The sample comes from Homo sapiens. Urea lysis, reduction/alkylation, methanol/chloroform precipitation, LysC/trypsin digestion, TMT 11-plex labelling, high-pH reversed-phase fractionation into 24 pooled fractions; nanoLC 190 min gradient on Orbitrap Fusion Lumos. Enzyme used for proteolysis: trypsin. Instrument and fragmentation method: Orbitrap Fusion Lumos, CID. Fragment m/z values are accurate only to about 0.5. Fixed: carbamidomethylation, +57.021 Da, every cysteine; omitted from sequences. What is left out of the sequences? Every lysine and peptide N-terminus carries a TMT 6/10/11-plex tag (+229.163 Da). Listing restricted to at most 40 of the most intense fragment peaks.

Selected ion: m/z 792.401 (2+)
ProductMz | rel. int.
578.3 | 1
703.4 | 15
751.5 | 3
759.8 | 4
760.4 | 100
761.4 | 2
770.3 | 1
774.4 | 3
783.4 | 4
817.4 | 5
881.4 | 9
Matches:
1. SGSGTM(+15.99)N(+0.98)LGGSLTR - possible, 50%
Observed mass: 1582.787 Da
Peak annotations: y(7)+ at 703.4, b(7)+ at 881.4, prec-H2O++ at 783.4